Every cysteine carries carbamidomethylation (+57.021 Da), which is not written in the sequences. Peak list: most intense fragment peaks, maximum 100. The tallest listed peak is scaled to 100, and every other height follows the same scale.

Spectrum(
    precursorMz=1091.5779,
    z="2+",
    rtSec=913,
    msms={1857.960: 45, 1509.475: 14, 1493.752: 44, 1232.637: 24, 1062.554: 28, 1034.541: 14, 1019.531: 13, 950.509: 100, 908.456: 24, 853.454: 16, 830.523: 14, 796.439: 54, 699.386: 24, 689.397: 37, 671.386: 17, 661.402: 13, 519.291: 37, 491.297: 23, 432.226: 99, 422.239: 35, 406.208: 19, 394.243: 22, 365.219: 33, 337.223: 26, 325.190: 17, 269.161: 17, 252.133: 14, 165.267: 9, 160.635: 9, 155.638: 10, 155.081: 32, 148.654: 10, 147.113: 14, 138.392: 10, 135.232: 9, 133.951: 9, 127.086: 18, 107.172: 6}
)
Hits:
1. GPLGPPGLPGFAGNPGPPGLPGMK	0.90
Chemical formula: C101H156N26O26S; Precursor error: +0.4 ppm; Intensity explained: 77%; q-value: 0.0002; Order taken from the database: G1-P2, L3-G4, G7-L8, P9-N14, P18-L20, P21-M23
Fragment assignments: a2 (127.086) | y1 (147.113) | b2 (155.081) | int(GPP) (252.133) | b4 (325.190) | int(PLGP) (365.219) | a5 (394.243) | int(PGPPG) (406.208) | b5 (422.239) | y4 (432.226) | a6 (491.297) | b6 (519.291) | a8 (661.402) | b8-H2O (671.386) | b8 (689.397) | y7 (699.386) | y8 (796.439) | y9 (853.454) | y10 (950.509) | b14 (1232.637) | y16 (1493.752) | y20 (1857.960)

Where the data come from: For digestion, trypsin was used. MS/MS acquired on Orbitrap Fusion Lumos.